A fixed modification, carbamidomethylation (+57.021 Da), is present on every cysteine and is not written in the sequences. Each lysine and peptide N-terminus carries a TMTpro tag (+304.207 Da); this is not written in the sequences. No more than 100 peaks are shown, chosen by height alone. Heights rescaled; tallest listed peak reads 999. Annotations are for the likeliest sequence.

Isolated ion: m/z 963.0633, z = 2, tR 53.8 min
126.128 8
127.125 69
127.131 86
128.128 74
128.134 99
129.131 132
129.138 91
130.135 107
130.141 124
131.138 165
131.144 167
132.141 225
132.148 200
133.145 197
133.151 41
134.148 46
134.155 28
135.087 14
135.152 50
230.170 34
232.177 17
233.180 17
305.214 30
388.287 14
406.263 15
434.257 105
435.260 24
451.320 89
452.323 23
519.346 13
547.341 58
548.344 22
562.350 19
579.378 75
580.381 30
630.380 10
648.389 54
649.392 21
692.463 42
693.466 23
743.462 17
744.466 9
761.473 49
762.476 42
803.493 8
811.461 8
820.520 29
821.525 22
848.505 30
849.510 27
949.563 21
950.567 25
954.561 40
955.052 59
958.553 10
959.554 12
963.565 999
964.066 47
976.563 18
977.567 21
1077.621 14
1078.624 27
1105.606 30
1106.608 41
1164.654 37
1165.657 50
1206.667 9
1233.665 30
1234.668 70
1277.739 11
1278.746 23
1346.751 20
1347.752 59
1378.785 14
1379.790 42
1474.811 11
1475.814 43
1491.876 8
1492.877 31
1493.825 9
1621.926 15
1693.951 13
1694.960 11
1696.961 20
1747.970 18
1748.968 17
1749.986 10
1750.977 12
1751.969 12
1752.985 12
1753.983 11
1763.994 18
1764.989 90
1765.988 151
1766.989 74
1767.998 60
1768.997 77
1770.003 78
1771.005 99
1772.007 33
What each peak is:
- y1, 451.320
- y2, 579.378
- y3, 692.463
- y4, 820.520
- y5, 949.563
- y6, 1077.621
- y7, 1164.654
- y8, 1277.739
- y9, 1378.785
- y10, 1491.876
- b1, 434.257
- b2, 547.341
- b3, 648.389
- b4, 761.473
- b5, 848.505
- b6, 976.563
- b7, 1105.606
- b8, 1233.665
- b9, 1346.751
- b10, 1474.811
- y2-NH3, 562.350
- y4-NH3, 803.493
- b3-H2O, 630.380
- b4-H2O, 743.462
- b6-H2O, 958.553
- a1, 406.263
- a2, 519.346
- cleaved tag, 305.214
- reporter ion, 126.128
- reporter ion, 127.125
- reporter ion, 127.131
- reporter ion, 128.128
- reporter ion, 128.134
- reporter ion, 129.131
- reporter ion, 129.138
- reporter ion, 130.135
- reporter ion, 130.141
- reporter ion, 131.138
- reporter ion, 131.144
- reporter ion, 132.141
- reporter ion, 132.148
- reporter ion, 133.145
- reporter ion, 133.151
- reporter ion, 134.148
- reporter ion, 134.155
- reporter ion, 135.152
- b1 iso1, 435.260
- y1 iso1, 452.323
- b2 iso1, 548.344
- y2 iso1, 580.381
- b3 iso1, 649.392
- y3 iso1, 693.466
- b4-H2O iso1, 744.466
- b4 iso1, 762.476
- y4 iso1, 821.525
- b5 iso1, 849.510
- y5 iso1, 950.567
- b6 iso1, 977.567
- b7 iso1, 1106.608
- y7 iso1, 1165.657
Plausible peptides: {"EITLSQEQIQK": "secure, 99%"}
Modifications: only the fixed ones
Explained intensity: 57%
Cleavages seen: 10 of 10
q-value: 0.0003
Protein: Reticulon-1 (Rtn1, Q8K0T0)
Observed mass: 1924.112 Da

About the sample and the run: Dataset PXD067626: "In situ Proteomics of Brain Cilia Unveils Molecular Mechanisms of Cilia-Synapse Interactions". Sample: Mus musculus. The sample: extract: streptavidin-enriched biotinylated proteins; fraction: fraction 5. Cleavage enzyme: trypsin. The method of fragmentation was HCD.